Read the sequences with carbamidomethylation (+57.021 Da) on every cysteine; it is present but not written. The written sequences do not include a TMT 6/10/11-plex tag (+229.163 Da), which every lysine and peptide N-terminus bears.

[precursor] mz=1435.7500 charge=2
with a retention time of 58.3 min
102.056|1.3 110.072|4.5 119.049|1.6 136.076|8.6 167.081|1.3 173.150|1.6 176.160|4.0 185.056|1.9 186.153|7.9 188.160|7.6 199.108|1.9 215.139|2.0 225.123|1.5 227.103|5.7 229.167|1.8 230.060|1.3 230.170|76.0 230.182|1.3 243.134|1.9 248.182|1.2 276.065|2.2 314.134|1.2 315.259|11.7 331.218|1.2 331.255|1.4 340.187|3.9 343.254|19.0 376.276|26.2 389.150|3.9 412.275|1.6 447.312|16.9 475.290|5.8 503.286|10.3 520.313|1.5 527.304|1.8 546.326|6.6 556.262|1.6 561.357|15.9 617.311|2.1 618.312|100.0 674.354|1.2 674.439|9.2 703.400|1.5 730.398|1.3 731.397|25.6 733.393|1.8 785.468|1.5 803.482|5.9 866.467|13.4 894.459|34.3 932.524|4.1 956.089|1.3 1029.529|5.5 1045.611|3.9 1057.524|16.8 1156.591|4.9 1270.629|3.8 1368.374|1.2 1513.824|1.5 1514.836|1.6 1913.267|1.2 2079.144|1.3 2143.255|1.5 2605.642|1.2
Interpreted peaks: 618.31 b3 | 230.17 whole tag | 894.46 b5 | 376.28 y1 | 731.40 b4 | 343.25 b1 | 447.31 y2 | 1057.52 b6 | 561.36 y3 | 866.47 a5 | 315.26 a1 | 503.29 b2 | 674.44 y4 | 136.08 immonium Y | 803.48 y5 | 475.29 a2 | 227.10 int PE | 1029.53 a6 | 1156.59 b7 | 932.52 y6 | 389.15 int CDL | 340.19 int PEL | 1045.61 y7 | 1270.63 b8 | 276.07 int CD | 215.14 int EL-CO | 243.13 int EL | 199.11 int PE-CO | 1514.84 y11 isotope | 225.12 int EL-H2O | 785.47 y5-H2O | 703.40 a4 | 1513.82 y11 | 102.06 immonium E | 314.13 int SPE
Likeliest peptide: LCDLYYVNSPELELEELNAK (very high)
Calculated monoisotopic mass: 2869.4825 Da; Mass error: +1.0 ppm; Share of listed intensity explained: 87%; Protein match: [Pyruvate dehydrogenase (acetyl-transferring)] kinase isozyme 1, mitochondrial (Pdk1, Q8BFP9); Position in protein: 237-256; Species: Mus musculus

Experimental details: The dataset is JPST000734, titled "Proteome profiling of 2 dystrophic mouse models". The material is from Mus musculus. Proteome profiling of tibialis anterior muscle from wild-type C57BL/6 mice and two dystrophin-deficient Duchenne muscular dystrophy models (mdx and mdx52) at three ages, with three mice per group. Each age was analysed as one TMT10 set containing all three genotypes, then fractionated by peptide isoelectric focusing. Conditions of this sample: strain: C57BL/6 background; material: tibialis anterior muscle; health: mixed: healthy and Duchenne muscular dystrophy models; time: 80 weeks of age; multiplexed genotypes: wild type, mdx, mdx52 (3 mice each); fraction: IEF fraction 14. Peptides were produced with trypsin as the protease. Tandem mass spectra were obtained on Q Exactive by means of HCD fragmentation.